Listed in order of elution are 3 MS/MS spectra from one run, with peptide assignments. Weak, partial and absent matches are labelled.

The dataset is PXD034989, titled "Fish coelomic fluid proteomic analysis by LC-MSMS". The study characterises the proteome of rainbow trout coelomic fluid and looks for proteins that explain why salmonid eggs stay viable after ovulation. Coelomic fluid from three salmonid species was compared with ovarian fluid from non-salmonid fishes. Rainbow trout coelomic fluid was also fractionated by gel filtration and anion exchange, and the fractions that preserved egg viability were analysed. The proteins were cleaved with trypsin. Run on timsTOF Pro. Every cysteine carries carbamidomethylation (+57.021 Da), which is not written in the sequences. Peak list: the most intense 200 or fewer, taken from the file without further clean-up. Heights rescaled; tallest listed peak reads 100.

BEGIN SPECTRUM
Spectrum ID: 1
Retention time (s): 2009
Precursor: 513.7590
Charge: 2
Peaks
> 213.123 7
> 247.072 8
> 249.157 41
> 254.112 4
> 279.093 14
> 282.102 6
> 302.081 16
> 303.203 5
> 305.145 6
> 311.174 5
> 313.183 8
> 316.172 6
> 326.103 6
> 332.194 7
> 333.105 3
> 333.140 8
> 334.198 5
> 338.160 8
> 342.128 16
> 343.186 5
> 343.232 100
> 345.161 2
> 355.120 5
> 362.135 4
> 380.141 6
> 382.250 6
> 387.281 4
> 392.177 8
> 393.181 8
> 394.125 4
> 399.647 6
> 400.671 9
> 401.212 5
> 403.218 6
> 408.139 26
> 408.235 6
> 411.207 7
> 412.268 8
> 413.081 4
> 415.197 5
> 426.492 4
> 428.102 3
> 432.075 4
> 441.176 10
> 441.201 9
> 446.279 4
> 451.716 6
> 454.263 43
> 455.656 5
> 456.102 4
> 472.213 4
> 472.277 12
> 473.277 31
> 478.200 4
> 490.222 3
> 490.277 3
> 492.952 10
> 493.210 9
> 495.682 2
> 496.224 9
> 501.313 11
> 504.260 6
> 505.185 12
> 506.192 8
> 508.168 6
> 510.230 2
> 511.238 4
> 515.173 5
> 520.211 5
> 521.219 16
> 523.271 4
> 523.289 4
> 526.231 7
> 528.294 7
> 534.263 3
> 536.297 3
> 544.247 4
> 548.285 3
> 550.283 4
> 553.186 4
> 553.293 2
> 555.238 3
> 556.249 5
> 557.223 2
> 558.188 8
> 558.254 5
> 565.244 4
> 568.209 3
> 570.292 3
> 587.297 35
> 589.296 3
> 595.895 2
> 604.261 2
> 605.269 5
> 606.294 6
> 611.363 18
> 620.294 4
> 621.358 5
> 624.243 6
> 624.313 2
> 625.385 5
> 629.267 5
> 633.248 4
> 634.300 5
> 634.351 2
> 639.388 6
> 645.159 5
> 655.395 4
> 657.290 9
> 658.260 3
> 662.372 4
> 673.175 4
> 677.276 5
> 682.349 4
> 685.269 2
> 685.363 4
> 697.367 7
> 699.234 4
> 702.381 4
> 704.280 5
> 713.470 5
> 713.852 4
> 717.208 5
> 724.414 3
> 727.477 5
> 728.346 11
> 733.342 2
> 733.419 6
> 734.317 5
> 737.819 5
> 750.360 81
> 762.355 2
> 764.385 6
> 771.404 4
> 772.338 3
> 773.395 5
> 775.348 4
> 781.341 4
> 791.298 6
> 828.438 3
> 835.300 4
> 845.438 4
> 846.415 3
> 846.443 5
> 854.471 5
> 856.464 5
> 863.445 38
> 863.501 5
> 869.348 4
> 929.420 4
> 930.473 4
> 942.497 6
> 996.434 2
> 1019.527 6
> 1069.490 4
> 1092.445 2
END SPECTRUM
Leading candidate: YLYDEPVK (95%)
Peak labels: 249.157: a2, 342.128: int. DEP, 343.232: y3, 392.177: int. LYD, 408.139: int. YDE, 454.263: y4-H2O, 472.277: y4, 521.219: int. LYDE, 555.238: b4, 587.297: y5, 733.342: y6-NH3, 750.360: y6, 781.341: b6, 845.438: y7-H2O, 846.415: y7-NH3, 863.445: y7

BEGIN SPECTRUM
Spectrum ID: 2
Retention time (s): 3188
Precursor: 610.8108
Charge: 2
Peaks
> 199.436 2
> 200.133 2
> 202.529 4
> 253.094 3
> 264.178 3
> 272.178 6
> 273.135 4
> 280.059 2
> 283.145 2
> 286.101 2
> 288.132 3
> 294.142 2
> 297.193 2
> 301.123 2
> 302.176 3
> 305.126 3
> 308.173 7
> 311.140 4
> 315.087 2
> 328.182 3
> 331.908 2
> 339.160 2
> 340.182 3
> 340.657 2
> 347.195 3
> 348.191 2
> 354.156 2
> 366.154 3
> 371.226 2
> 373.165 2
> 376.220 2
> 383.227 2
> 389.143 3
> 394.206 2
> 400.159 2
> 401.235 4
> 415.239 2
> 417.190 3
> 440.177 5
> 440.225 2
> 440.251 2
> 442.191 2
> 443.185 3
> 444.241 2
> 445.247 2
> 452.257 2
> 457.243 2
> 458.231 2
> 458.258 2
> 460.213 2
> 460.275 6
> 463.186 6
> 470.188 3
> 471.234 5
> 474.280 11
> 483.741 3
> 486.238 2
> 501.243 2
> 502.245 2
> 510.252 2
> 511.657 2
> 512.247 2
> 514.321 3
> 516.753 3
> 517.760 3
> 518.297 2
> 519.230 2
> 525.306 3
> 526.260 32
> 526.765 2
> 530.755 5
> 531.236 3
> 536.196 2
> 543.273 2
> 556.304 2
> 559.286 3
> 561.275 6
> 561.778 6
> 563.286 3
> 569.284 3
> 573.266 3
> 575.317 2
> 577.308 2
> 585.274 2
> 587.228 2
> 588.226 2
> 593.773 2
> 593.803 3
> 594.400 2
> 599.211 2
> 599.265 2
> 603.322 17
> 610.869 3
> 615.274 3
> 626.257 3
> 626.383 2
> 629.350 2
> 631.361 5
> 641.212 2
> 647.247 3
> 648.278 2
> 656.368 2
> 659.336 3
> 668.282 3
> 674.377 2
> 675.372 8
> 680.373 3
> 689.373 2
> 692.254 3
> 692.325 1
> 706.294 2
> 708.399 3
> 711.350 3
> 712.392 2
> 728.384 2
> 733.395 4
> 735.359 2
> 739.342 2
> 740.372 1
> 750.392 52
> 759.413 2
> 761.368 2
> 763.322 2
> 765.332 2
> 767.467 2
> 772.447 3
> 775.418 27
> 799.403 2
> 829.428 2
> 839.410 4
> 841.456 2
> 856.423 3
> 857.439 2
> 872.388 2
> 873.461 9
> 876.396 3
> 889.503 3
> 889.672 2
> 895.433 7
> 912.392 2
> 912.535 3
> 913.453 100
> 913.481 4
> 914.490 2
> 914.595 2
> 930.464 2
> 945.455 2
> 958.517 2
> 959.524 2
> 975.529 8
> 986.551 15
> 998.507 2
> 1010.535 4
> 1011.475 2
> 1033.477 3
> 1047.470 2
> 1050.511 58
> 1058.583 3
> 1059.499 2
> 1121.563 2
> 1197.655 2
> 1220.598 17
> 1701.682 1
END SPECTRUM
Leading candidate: VAHYFEWIR (90%)
Peak labels: 283.145: int. YF-CO, 308.173: b3, 311.140: int. YF, 440.177: int. YFE, 471.234: b4, 474.280: y3, 516.753: y7-H2O(2+), 519.230: int. AHYF, 561.275: y8(2+), 561.778: y8(2+)+i, 603.322: y4, 626.257: int. YFEW, 750.392: y5, 913.453: y6, 1033.477: y7-NH3, 1050.511: y7

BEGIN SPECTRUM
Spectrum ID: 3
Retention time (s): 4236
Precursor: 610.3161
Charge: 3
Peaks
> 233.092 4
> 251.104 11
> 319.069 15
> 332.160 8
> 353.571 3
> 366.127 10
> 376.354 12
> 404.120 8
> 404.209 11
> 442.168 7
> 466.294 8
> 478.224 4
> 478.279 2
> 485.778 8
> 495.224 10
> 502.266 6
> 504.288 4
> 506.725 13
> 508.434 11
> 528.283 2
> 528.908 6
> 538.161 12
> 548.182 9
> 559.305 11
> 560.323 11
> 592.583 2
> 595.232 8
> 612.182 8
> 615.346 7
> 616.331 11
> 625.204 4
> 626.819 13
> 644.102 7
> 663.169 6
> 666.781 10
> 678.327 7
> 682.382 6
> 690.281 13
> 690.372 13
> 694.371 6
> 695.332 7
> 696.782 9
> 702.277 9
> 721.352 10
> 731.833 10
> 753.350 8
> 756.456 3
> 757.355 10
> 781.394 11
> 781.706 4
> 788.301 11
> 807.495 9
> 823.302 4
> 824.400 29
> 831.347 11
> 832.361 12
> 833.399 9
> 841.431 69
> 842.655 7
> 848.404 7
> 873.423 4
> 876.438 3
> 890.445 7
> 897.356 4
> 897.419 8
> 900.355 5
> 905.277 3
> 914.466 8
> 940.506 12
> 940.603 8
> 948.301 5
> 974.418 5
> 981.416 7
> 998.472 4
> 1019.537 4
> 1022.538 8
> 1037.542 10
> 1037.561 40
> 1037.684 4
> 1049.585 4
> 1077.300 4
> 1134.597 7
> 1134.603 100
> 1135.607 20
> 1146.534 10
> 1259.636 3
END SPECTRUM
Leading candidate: VTYSMLPPVPEHFGVR (80%)
Peak labels: 478.279: y4, 559.305: y10-NH3(2+), 615.346: y5, 695.332: b6, 824.400: y7-NH3, 841.431: y7, 940.506: y8, 1019.537: y9-H2O, 1037.561: y9, 1134.603: y10, 1135.607: y10+i